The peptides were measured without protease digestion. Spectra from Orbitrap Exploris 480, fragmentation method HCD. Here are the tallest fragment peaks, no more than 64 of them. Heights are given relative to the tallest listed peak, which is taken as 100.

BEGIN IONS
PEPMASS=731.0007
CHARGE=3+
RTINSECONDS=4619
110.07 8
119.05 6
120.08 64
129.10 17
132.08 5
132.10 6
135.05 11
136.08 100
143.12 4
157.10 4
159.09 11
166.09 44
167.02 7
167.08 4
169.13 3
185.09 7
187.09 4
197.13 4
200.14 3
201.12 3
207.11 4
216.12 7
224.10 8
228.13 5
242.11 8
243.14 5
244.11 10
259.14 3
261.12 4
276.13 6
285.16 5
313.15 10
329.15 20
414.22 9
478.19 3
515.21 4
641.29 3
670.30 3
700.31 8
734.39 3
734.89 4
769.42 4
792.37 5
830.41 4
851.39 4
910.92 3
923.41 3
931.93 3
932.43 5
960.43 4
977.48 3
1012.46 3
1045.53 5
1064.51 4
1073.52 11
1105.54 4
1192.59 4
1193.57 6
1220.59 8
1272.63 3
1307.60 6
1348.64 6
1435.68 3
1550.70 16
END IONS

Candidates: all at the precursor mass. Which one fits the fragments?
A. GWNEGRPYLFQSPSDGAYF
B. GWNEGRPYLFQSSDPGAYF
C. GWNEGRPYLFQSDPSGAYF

C, namely GWNEGRPYLFQSDPSGAYF. Count the b and y ions that match: 10 for A, 10 for B and 12 for C.

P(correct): 99%
Fragment ions:
120.08	immonium F
136.08	immonium Y
157.10	PS-CO internal
159.09	immonium W
166.09	y1
167.08	PS-H2O internal
185.09	PS internal
216.12	a2
224.10	PSG-H2O internal
242.11	PSG internal
244.11	b2
261.12	PY internal
276.13	FQ internal
313.15	PSGA internal
329.15	y2
478.19	FQSD internal
641.29	y6
700.31	b6
923.41	b17-NH3²⁺
931.93	b17²⁺
932.43	a8
960.43	b8
1045.53	a9
1073.52	b9
1192.59	a10
1220.59	b10
1348.64	b11
1435.68	b12
1550.70	b13